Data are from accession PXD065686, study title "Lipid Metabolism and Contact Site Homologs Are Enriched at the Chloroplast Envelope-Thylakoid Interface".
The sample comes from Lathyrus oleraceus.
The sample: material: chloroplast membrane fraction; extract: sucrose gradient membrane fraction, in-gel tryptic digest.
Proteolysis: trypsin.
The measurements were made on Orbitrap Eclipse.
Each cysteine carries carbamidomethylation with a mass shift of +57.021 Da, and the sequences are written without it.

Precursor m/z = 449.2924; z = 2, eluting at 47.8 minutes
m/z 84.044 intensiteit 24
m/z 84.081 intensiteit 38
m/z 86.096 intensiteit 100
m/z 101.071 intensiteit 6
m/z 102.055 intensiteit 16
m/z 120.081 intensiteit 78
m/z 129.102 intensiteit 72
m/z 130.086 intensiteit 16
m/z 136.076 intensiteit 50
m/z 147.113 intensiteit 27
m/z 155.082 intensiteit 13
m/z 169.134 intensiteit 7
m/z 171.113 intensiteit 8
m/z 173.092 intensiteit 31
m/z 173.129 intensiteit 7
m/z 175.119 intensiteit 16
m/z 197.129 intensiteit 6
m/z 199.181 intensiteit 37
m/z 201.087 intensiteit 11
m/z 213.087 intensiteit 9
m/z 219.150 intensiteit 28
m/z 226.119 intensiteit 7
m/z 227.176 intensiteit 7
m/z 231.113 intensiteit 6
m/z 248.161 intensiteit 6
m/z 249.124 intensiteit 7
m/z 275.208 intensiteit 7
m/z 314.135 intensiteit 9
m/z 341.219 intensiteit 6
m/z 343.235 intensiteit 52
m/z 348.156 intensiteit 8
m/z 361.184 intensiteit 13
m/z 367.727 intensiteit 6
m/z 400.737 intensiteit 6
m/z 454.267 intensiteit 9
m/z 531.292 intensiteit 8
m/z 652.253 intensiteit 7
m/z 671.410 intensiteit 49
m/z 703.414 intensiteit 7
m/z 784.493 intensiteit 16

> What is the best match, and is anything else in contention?
ILSLQPVK 0.98

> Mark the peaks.
86.096 (imm(L/I)), 129.102 (y1-H2O), 343.235 (y3), 671.410 (y6), 84.081 (imm(K-NH3)), 199.181 (a2), 147.113 (y1), 84.044 (imm(Q-NH3)), 130.086 (y1-NH3), 784.493 (y7), 454.267 (y4-NH3), 227.176 (b2), 101.071 (imm(Q))

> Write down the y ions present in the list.
y1, y3, y6 and y7.